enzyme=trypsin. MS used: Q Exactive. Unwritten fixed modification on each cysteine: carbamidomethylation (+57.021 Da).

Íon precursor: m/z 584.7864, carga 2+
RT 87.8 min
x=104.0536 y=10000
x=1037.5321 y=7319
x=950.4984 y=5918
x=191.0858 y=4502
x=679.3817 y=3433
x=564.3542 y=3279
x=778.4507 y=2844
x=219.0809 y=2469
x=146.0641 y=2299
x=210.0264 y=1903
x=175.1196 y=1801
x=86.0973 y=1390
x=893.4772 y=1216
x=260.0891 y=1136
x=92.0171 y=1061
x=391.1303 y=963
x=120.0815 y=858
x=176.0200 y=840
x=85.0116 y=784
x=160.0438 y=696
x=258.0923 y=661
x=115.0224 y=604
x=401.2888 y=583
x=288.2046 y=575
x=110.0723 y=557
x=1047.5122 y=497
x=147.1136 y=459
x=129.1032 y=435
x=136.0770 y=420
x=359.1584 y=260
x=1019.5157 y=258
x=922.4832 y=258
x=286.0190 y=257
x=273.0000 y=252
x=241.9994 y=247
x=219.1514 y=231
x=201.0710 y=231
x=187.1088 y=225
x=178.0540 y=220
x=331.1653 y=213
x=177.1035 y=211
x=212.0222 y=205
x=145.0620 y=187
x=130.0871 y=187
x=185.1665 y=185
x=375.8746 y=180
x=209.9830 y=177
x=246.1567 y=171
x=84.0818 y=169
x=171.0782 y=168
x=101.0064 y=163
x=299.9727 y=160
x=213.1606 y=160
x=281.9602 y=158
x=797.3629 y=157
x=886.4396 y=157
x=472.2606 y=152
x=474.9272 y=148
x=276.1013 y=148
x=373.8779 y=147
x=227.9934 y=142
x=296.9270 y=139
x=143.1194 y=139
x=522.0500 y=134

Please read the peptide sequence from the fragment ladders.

Precursor m/z 584.7864, charge 2+, neutral mass 1167.558 Da.

The y ladder begins at 19.018 (water plus a proton) and is read from the C-terminus:
y1 175.1196: +156.1018 = R
y2 288.2046: +113.0850 = L/I
y3 401.2888: +113.0842 = L/I
y4 564.3542: +163.0654 = Y
y5 679.3817: +115.0275 = D
y6 778.4507: +99.0690 = V
y7 893.4772: +115.0265 = D
y8 950.4984: +57.0212 = G
y9 1037.5321: +87.0337 = S
Subtract the last y ion from the whole peptide (MH+): 131.03 = M

b ladder, read from the N-terminal end, beginning with a proton (1.007):
b2 219.0809: +218.0736 = possibly A + M(+15.99), or M + S
b3 276.1013: +57.0204 = G
b4 391.1303: +115.0290 = D

The peptide assignment is MSGDVDYLLR, for which the calculated mass is 1167.559 Da. The mass differences alone cannot distinguish L from I.

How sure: very strong
Assignments: 86.0973 [imm L/I] | 104.0536 [imm M] | 136.0770 [imm Y] | 145.0620 [int. SG] | 175.1196 [y1] | 191.0858 [a2] | 201.0710 [b2-H2O] | 219.0809 [b2] | 258.0923 [b3-H2O] | 260.0891 [int. SGD] | 276.1013 [b3] | 288.2046 [y2] | 359.1584 [int. SGDV] | 391.1303 [b4] | 401.2888 [y3] | 564.3542 [y4] | 679.3817 [y5] | 778.4507 [y6] | 893.4772 [y7] | 950.4984 [y8] | 1019.5157 [y9-H2O] | 1037.5321 [y9]